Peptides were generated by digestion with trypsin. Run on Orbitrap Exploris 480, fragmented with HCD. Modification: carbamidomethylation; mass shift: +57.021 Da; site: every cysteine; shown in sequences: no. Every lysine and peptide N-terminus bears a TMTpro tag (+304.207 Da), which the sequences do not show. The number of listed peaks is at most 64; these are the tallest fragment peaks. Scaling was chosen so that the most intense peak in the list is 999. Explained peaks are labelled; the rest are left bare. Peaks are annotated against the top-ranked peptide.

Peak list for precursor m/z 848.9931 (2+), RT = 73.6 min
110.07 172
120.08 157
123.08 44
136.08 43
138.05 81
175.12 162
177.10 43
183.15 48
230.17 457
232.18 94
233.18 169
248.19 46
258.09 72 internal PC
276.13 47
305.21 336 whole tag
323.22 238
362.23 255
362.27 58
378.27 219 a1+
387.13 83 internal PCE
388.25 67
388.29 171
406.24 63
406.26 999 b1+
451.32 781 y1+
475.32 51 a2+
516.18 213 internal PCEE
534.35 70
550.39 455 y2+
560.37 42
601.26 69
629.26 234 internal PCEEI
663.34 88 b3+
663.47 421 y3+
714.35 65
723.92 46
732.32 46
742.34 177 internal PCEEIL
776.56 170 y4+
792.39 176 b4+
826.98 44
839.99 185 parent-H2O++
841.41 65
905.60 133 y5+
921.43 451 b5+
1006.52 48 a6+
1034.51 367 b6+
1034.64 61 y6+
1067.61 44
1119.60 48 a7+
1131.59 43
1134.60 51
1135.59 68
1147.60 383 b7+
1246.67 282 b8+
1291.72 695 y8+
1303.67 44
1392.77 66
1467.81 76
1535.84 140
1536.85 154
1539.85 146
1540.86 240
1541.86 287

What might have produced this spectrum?
TPCEEILVK (prob. 99%)

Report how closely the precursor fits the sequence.
Expected m/z 848.9936; deviation -0.6 ppm.

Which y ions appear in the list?
y1, y2, y3, y4, y5, y6 and y8.

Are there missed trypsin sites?
Count: 0.